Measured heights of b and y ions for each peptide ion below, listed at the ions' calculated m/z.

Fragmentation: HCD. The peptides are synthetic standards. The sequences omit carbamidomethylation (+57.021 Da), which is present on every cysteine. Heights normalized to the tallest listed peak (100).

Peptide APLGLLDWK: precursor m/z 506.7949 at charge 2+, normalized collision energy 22
(147.113,4) <y1>;
(169.097,27) <b2>;
(282.181,13) <b3>;
(333.192,57) <y2>;
(337.697,1) <y5²⁺>;
(339.203,5) <b4>;
(422.750,11) <y7²⁺>;
(448.219,5) <y3>;
(452.287,7) <b5>;
(471.276,100) <y8²⁺>;
(561.303,9) <y4>;
(565.371,4) <b6>;
(674.387,5) <y5>;
(680.398,35) <b7>;
(731.409,31) <y6>;
(844.493,27) <y7>;
(866.477,1) <b8>;
(941.545,2) <y8>

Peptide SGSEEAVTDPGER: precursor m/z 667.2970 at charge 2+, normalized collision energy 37
(145.061,4) <b2>;
(175.119,5) <y1>;
(232.093,4) <b3>;
(304.162,1) <y2>;
(361.135,2) <b4>;
(361.183,1) <y3>;
(387.193,1) <y7²⁺>;
(458.236,100) <y4>;
(490.178,1) <b5>;
(561.215,2) <b6>;
(573.263,2) <y5>;
(660.284,1) <b7>;
(674.310,8) <y6>;
(761.331,1) <b8>;
(773.379,8) <y7>;
(844.416,9) <y8>;
(973.458,5) <y9>;
(1102.501,1) <y10>;
(1189.533,1) <y11>

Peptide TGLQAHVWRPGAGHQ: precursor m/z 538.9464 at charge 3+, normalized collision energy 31
(147.076,87) <y1>;
(159.076,42) <b2>;
(272.160,24) <b3>;
(284.135,12) <y2>;
(341.157,7) <y3>;
(361.688,11) <y7²⁺>;
(400.219,11) <b4>;
(454.728,31) <y8²⁺>;
(469.215,18) <y5>;
(471.256,10) <b5>;
(504.262,32) <y9²⁺>;
(525.286,15) <b9²⁺>;
(566.268,87) <y6>;
(572.792,100) <y10²⁺>;
(608.310,99) <y11²⁺>;
(608.315,99) <b6>;
(637.841,4) <b12²⁺>;
(666.352,27) <b13²⁺>;
(672.339,59) <y12²⁺>;
(707.383,15) <b7>;
(722.369,20) <y7>;
(728.881,20) <y13²⁺>;
(734.881,45) <b14²⁺>;
(757.392,27) <y14²⁺>;
(908.449,63) <y8>;
(1007.517,36) <y9>;
(1049.564,4) <b9>;
(1144.576,8) <y10>;
(1215.613,5) <y11>;
(1331.697,6) <b13>

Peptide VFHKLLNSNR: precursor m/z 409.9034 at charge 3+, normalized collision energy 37
(175.119,53) <y1>;
(247.144,4) <b2>;
(289.162,10) <y2>;
(302.164,2) <y5²⁺>;
(376.194,38) <y3>;
(384.203,11) <b3>;
(422.754,7) <y7²⁺>;
(490.237,50) <y4>;
(491.283,7) <y8²⁺>;
(512.298,4) <b4>;
(603.321,55) <y5>;
(625.382,3) <b5>;
(716.405,100) <y6>;
(738.466,1) <b6>;
(844.500,65) <y7>

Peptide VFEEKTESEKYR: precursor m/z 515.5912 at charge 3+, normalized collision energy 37
(175.119,25) <y1>;
(233.642,1) <y3²⁺>;
(247.144,19) <b2>;
(298.164,1) <y4²⁺>;
(338.182,22) <y2>;
(341.680,7) <y5²⁺>;
(376.187,1) <b3>;
(456.725,11) <y7²⁺>;
(466.277,32) <y3>;
(505.229,1) <b4>;
(520.772,43) <y8²⁺>;
(540.248,1) <b9²⁺>;
(585.293,31) <y9²⁺>;
(595.320,16) <y4>;
(649.815,25) <y10²⁺>;
(682.352,56) <y5>;
(723.349,40) <y11²⁺>;
(811.394,50) <y6>;
(912.442,100) <y7>;
(1040.537,20) <y8>;
(1169.580,13) <y9>;
(1298.622,1) <y10>

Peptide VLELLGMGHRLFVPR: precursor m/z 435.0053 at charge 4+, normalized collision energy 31
(175.119,5) <y1>;
(213.160,9) <b2>;
(272.172,5) <y2>;
(327.863,1) <y8³⁺>;
(342.202,5) <b3>;
(371.240,2) <y3>;
(371.543,1) <y9³⁺>;
(390.550,4) <y10³⁺>;
(394.250,2) <y6²⁺>;
(428.245,3) <y11³⁺>;
(462.780,4) <y7²⁺>;
(465.940,1) <y12³⁺>;
(491.291,29) <y8²⁺>;
(518.309,4) <y4>;
(556.811,12) <y9²⁺>;
(585.322,100) <y10²⁺>;
(631.393,4) <y5>;
(641.864,67) <y11²⁺>;
(698.406,36) <y12²⁺>;
(762.927,13) <y13²⁺>

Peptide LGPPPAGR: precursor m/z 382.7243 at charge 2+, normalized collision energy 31
(171.113,6) <b2>;
(175.119,3) <y1>;
(200.619,8) <y4²⁺>;
(232.140,1) <y2>;
(249.145,70) <y5²⁺>;
(268.166,2) <b3>;
(297.672,83) <y6²⁺>;
(303.178,2) <y3>;
(326.182,1) <y7²⁺>;
(365.218,1) <b4>;
(400.230,48) <y4>;
(497.283,100) <y5>;
(594.336,20) <y6>;
(651.357,22) <y7>

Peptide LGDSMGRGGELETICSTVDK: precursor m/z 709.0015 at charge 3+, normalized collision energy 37
(147.113,32) <y1>;
(171.113,23) <b2>;
(262.140,51) <y2>;
(286.140,13) <b3>;
(355.163,8) <y6²⁺>;
(361.208,19) <y3>;
(373.172,5) <b4>;
(462.256,16) <y4>;
(480.714,4) <b10²⁺>;
(549.288,24) <y5>;
(709.319,100) <y6>;
(811.396,6) <y15²⁺>;
(822.403,14) <y7>;
(876.916,5) <y16²⁺>;
(920.432,8) <y17²⁺>;
(923.450,18) <y8>;
(932.432,21) <b18²⁺>;
(960.420,49) <b10>;
(977.946,5) <y18²⁺>;
(1006.457,14) <y19²⁺>;
(1052.493,5) <y9>;
(1073.504,12) <b11>;
(1202.547,9) <b12>;
(1303.595,8) <b13>;
(1416.679,4) <b14>

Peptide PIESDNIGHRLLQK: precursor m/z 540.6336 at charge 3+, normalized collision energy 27
(147.113,5) <y1>;
(211.144,14) <b2>;
(275.171,1) <y2>;
(340.187,4) <b3>;
(426.264,1) <y7²⁺>;
(539.828,7) <y9²⁺>;
(542.246,2) <b5>;
(560.281,1) <b10²⁺>;
(597.341,2) <y10²⁺>;
(616.823,4) <b11²⁺>;
(640.857,15) <y11²⁺>;
(656.289,2) <b6>;
(673.365,3) <b12²⁺>;
(705.378,100) <y12²⁺>;
(737.394,7) <b13²⁺>;
(761.920,39) <y13²⁺>;
(851.521,5) <y7>

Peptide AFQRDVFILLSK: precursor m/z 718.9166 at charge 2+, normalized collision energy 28
(147.113,26) <y1>;
(234.145,100) <y2>;
(347.229,45) <y3>;
(432.722,9) <b7²⁺>;
(460.313,38) <y4>;
(489.264,38) <b8²⁺>;
(503.272,3) <b4>;
(545.806,35) <b9²⁺>;
(573.397,10) <y5>;
(602.348,9) <b10²⁺>;
(618.299,9) <b5>;
(645.864,13) <b11²⁺>;
(717.368,11) <b6>;
(720.465,4) <y6>;
(864.436,32) <b7>;
(977.520,93) <b8>;
(1090.604,95) <b9>;
(1203.688,77) <b10>;
(1290.720,22) <b11>

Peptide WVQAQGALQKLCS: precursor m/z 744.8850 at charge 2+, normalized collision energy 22
(266.081,89) <y2>;
(286.155,31) <b2>;
(379.165,21) <y3>;
(414.214,44) <b3>;
(485.251,24) <b4>;
(507.260,39) <y4>;
(555.806,9) <b10²⁺>;
(602.311,59) <y11²⁺>;
(612.348,33) <b11²⁺>;
(613.309,35) <b5>;
(635.318,26) <y5>;
(651.845,7) <y12²⁺>;
(670.331,10) <b6>;
(692.364,100) <b12²⁺>;
(741.368,19) <b7>;
(748.402,28) <y6>;
(819.439,13) <y7>;
(854.452,21) <b8>;
(876.461,61) <y8>;
(982.510,25) <b9>;
(1004.519,27) <y9>;
(1075.556,45) <y10>;
(1110.605,17) <b10>;
(1203.615,35) <y11>;
(1223.690,68) <b11>;
(1302.683,1) <y12>

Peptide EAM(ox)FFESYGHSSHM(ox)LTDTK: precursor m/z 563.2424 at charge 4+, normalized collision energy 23
(147.113,5) <y1>;
(201.087,5) <b2>;
(248.160,64) <y2>;
(348.122,5) <b3>;
(362.681,2) <y6²⁺>;
(391.517,1) <y10³⁺>;
(410.524,1) <y11³⁺>;
(464.879,2) <y12³⁺>;
(493.889,19) <y13³⁺>;
(518.242,2) <y9²⁺>;
(536.903,31) <y14³⁺>;
(577.319,2) <y5>;
(585.926,82) <y15³⁺>;
(586.772,2) <y10²⁺>;
(596.245,5) <b15³⁺>;
(615.283,9) <y11²⁺>;
(634.949,100) <y16³⁺>;
(668.270,2) <b17³⁺>;
(683.961,19) <y17³⁺>;
(696.814,8) <y12²⁺>;
(724.355,2) <y6>;
(740.330,22) <y13²⁺>;
(804.852,18) <y14²⁺>;
(878.386,5) <y15²⁺>